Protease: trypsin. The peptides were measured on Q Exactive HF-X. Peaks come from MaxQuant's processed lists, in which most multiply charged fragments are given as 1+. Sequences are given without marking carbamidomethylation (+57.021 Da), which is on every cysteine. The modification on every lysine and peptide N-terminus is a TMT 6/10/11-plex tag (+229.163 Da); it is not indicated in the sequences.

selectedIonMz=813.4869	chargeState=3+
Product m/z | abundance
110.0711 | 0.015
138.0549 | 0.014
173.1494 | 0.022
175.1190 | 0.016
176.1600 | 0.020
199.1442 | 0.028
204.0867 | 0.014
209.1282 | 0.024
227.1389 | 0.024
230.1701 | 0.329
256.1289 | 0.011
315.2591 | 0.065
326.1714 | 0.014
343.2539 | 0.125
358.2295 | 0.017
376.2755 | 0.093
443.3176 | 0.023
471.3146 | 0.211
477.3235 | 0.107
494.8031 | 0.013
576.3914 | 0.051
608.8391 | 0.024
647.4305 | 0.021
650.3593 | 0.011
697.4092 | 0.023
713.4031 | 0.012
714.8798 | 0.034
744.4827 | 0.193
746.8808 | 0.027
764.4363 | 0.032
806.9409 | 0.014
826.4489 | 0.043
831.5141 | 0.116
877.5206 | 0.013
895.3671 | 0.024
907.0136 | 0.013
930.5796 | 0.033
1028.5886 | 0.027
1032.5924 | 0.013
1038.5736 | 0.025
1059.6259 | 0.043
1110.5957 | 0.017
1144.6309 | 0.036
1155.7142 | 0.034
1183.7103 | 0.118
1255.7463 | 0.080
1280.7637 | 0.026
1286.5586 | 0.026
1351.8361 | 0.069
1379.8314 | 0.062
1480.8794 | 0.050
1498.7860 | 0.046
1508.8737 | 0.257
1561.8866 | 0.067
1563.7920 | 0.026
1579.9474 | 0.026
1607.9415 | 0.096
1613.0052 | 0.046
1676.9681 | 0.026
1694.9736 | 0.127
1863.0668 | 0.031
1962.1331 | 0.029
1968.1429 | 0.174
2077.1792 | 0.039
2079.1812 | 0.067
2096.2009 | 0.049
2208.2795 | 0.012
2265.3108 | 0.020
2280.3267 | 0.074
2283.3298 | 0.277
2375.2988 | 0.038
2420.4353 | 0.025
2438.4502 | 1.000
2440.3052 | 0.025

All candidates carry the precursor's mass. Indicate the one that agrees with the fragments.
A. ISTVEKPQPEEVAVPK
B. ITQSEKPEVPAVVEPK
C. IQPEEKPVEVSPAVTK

C, that is, IQPEEKPVEVSPAVTK. Totals of matched b and y ions: 3 for A, 3 for B and 24 for C.

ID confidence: 99%
Assigned peaks: 230.1701 = intact tag, 256.1289 = internal SPA, 315.2591 = a1, 326.1714 = internal PVE, 343.2539 = b1, 376.2755 = y1, 443.3176 = a2, 471.3146 = b2, 477.3235 = y2, 576.3914 = y3, 647.4305 = y4, 697.4092 = b4, 713.4031 = internal PEEK, 744.4827 = y5, 826.4489 = b5, 831.5141 = y6, 930.5796 = y7, 1059.6259 = y8, 1155.7142 = a6, 1183.7103 = b6, 1255.7463 = y10, 1280.7637 = b7, 1351.8361 = a8, 1379.8314 = b8, 1480.8794 = a9, 1508.8737 = b9, 1579.9474 = a10, 1607.9415 = b10, 1613.0052 = y11, 1676.9681 = b11-H2O, 1694.9736 = b11, 1863.0668 = b13, 1962.1331 = b14, 1968.1429 = y14, 2079.1812 = y15-NH3, 2096.2009 = y15, 2438.4502 = p